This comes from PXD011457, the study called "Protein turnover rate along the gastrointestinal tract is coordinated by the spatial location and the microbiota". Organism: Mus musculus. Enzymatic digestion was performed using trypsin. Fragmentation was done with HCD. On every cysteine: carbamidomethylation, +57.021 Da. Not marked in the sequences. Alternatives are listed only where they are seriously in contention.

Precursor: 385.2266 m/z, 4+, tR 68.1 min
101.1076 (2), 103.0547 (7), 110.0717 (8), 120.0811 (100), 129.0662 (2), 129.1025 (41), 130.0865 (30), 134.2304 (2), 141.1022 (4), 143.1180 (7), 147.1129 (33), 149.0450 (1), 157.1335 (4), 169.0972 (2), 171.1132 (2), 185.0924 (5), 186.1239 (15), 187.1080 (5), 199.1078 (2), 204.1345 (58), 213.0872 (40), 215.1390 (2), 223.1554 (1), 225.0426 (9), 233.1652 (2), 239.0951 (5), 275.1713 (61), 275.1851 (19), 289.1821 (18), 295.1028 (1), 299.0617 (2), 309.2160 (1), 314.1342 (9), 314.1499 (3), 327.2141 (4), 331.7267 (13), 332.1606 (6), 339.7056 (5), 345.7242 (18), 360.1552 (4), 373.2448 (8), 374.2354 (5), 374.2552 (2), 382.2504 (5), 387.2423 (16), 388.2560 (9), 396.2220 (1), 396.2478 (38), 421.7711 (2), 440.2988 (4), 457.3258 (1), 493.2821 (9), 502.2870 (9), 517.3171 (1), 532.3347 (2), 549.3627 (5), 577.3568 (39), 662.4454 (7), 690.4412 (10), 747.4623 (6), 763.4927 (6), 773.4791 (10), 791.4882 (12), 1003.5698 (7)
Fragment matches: 147.11 = y1, 204.13 = y2, 275.17 = y3, 388.26 = y4, 171.11 = b2, 327.21 = b3, 440.30 = b4, 577.36 = b5, 289.18 = b5++, 690.44 = b6, 345.72 = b6++, 791.49 = b7, 396.25 = b7++, 1003.57 = b9, 502.29 = b9++, 129.10 = y1-H2O, 130.09 = y1-NH3, 186.12 = y2-H2O, 187.11 = y2-NH3, 773.48 = b7-H2O, 387.24 = b7-H2O++, 493.28 = b9-H2O++, 143.12 = a2, 549.36 = a5, 662.45 = a6, 763.49 = a7, 129.07 = internal AG, 185.09 = internal PD-CO, 199.11 = internal TP, 213.09 = internal PD, 215.14 = internal LT, 314.13 = internal TPD, 360.16 = internal PDF, 101.11 = Imm-K, 110.07 = Imm-H, 120.08 = Imm-F
Sequence: GIRIHLTPDFLAGK
Confidence: 0.99
Formula: C71H116N20O18; Theoretical neutral mass: 1536.8776 Da; Error: -0.2 ppm; Explained intensity: 84%; Protein: Calcium-activated chloride channel regulator 1 (Clca1, Q9D7Z6); Protein positions: 129-142; Observed mass: 1536.877 Da